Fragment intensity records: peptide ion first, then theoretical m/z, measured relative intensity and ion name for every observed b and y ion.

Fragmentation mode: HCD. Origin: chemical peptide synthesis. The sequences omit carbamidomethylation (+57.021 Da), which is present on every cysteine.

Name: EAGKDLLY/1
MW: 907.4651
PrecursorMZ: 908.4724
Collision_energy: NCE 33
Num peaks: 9
201.087 6 b2
258.108 4 b3
295.165 3 y2
386.203 14 b4
501.230 78 b5
614.314 100 b6
651.371 8 y5
708.393 8 y6
727.398 54 b7

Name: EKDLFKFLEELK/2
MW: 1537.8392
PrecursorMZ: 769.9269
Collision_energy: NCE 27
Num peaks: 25
147.113 11 y1
258.145 4 b2
260.197 18 y2
373.172 7 b3
389.239 6 y3
486.256 5 b4
518.282 5 y4
583.845 2 y9++
631.366 6 y5
633.324 5 b5
640.332 4 b10++
641.358 13 y10++
696.874 5 b11++
705.406 12 y11++
761.419 100 b6
778.435 16 y6
906.529 14 y7
908.488 3 b7
1021.572 3 b8
1053.598 15 y8
1150.614 5 b9
1166.682 8 y9
1279.657 12 b10
1281.709 13 y10
1392.741 7 b11

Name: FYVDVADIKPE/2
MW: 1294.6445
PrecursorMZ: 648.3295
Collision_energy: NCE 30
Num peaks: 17
245.113 53 y2
311.139 100 b2
373.208 33 y3
386.216 2 y7++
410.207 9 b3
486.292 16 y4
493.264 2 y9++
525.234 22 b4
601.319 15 y5
624.303 5 b5
672.356 33 y6
771.425 13 y7
810.367 3 b7
886.452 43 y8
923.451 3 b8
985.520 40 y9
1148.583 4 y10

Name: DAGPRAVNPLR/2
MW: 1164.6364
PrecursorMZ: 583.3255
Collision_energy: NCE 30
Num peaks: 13
175.119 19 y1
187.071 2 b2
385.256 3 y3
391.201 2 b8++
439.728 2 b9++
490.293 2 y9++
499.299 3 y4
525.812 100 y10++
598.367 3 y5
667.352 2 b7
669.404 4 y6
781.395 11 b8
991.532 12 b10

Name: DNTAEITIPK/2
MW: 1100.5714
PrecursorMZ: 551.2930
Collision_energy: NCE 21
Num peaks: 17
147.113 4 y1
230.077 39 b2
244.166 100 y2
331.125 29 b3
357.250 14 y3
402.162 9 b4
436.758 6 y8++
458.297 19 y4
493.779 3 y9++
531.205 5 b5
571.381 19 y5
644.289 8 b6
700.424 50 y6
745.336 5 b7
771.461 64 y7
858.420 13 b8
872.509 54 y8

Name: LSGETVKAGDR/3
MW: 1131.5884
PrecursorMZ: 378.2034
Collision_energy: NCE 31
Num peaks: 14
175.119 31 y1
201.123 7 b2
273.653 8 y5++
323.188 4 y6++
347.167 17 y3
373.711 23 y7++
418.204 50 y4
438.233 8 y8++
466.743 30 y9++
510.259 100 y10++
546.299 71 y5
645.368 29 y6
746.416 21 y7
875.458 4 y8

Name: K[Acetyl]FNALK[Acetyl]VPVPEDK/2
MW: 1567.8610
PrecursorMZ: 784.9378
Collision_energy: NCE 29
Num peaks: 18
147.113 6 y1
262.140 13 y2
318.181 17 b2
391.182 2 y3
432.224 9 b3
488.235 100 y4
503.261 14 b4
569.329 6 y10++
587.304 2 y5
616.345 6 b5
684.356 70 y6
783.425 23 y7
786.451 11 b6
885.519 5 b7
953.530 20 y8
1066.614 18 y9
1137.651 9 y10
1251.694 9 y11